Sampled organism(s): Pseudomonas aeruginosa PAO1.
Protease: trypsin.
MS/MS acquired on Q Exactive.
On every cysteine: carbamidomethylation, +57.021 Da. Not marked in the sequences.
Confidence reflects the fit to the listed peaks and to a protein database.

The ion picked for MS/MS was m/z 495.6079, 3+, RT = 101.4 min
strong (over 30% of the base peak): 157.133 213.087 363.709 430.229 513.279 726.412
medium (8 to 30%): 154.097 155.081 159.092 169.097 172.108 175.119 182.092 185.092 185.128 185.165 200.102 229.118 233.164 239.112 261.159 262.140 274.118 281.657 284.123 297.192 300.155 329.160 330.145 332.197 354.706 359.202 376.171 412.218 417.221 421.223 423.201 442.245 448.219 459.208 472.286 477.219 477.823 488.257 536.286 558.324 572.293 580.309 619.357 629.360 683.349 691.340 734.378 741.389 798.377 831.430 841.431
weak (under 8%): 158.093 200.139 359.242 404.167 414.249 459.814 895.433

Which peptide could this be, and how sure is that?
QAFLALDPAKPADK - 0.99

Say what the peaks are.
430.229 → y4
363.709 → y7(2+)
726.412 → y7
513.279 → y10(2+)
157.133 → int(LA-CO)
213.087 → int(DP)
233.164 → int(FL-CO)
185.128 → int(LA)
558.324 → y5
442.245 → b4-H2O
182.092 → b2-H2O
297.192 → int(PAK)
841.431 → y8
629.360 → y6
741.389 → b7-H2O
172.108 → a2
412.218 → y4-H2O
580.309 → int(PAKPAD)
261.159 → int(FL)
300.155 → int(ALD)
284.123 → int(DPA)
169.097 → int(PA)
200.102 → b2
329.160 → b3-H2O
262.140 → y2
330.145 → b3-NH3
332.197 → int(AFL)
185.092 → int(DP-CO)
421.223 → y8(2+)
229.118 → int(LD)
354.706 → y7-H2O(2+)
200.139 → int(AK)
Another precursor seems to contribute: THHTLPDFIM[Oxidation]TR, 3+, precursor 495.58. Ions: y1 175.119, b2 239.112, b3 376.171, y3 423.201, b4 477.219, y4 536.286, y5 683.349, y6 798.377, y7 895.433